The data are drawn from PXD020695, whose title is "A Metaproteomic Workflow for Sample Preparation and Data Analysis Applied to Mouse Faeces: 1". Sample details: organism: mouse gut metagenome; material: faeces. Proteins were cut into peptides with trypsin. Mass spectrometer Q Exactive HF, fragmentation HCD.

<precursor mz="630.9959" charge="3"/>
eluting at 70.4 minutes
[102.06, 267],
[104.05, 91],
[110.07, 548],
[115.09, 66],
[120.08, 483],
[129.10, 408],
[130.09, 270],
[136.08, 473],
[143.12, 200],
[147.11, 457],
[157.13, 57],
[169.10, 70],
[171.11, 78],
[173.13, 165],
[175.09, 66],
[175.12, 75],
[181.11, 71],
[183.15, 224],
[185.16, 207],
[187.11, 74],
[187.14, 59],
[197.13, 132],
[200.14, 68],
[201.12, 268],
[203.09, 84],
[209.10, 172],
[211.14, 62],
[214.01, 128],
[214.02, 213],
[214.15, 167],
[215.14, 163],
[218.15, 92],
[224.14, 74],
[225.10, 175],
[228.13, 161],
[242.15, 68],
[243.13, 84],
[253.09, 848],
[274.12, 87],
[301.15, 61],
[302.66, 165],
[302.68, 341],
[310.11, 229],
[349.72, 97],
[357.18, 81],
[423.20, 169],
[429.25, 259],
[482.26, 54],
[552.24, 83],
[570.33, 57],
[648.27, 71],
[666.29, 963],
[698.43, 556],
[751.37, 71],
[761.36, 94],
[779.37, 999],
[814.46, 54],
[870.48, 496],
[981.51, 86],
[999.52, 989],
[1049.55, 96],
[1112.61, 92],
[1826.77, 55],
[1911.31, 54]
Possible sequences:
1. DHGLENLIEGDLRPGQK | 0.99
Molecular formula: C80H131N25O28 | Theoretical neutral mass: 1889.9595 Da | Explained intensity: 66% | Bonds covered: 11 of 16 | Measured neutral mass: 1889.966 Da | Order not fixed by the main ion series: D1-H2, G10-D11, L12-R13, P14-Q16
Fragment ions: 779.37 b7 | 999.52 y9 | 666.29 b6 | 253.09 b2 | 698.43 y6 | 110.07 imm(H) | 870.48 y8 | 147.11 y1 | 129.10 y1-H2O | 130.09 y1-NH3 | 102.06 imm(E) | 429.25 y4 | 310.11 b3 | 143.12 internal GL-CO | 225.10 a2 | 423.20 b4 | 215.14 internal LE-CO | 228.13 internal NL | 349.72 y6(2+) | 761.36 b7-H2O | 1112.61 y10 | 981.51 y9-H2O | 243.13 internal LE | 552.24 b5 | 357.18 internal LEN | 171.11 internal GL | 751.37 a7 | 648.27 b6-H2O | 200.14 internal NL-CO